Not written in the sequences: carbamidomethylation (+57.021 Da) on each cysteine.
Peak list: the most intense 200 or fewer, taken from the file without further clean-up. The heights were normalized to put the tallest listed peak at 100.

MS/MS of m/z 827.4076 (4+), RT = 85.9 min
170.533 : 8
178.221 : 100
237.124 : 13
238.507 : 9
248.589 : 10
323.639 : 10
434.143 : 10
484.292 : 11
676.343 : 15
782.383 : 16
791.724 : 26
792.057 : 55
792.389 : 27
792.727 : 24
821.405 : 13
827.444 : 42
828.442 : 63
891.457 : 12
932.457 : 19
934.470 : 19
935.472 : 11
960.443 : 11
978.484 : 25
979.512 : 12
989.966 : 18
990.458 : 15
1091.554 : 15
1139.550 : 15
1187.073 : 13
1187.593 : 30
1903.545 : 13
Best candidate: TYWK(+114.04)QIPPTVDGMLGGYGHISSIDINSSR
Certainty: 90%
Calculated monoisotopic mass: 3305.6139 Da; Share of listed intensity explained: 43%; Cleavages seen: 7 of 28; Organism: Homo sapiens; Precursor neutral mass: 3305.601 Da
Fragment matches: y23+++ 13C at 792.057 | y23+++ 13C2 at 792.389 | y23+++ at 791.724 | y9 at 978.484 | y23+++ 13C3 at 792.727 | y18++ at 932.457 | b6 at 934.470 | y19++ at 989.966 | y10 at 1091.554 | b5 at 821.405 | y23++ at 1187.073 | a2 at 237.124 | y8 at 891.457 | b6 13C at 935.472

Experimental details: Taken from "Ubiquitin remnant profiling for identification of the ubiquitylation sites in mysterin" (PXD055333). The biological material was derived from Homo sapiens. The sample: strain: HEK293T; material: cells; genotype: mysterin RING finger mutant (H4014N) overexpression; extract: K-ε-GG ubiquitin remnant peptide enrichment. Digest: trypsin. The measurements used Orbitrap Fusion Lumos as the mass spectrometer and HCD for fragmentation.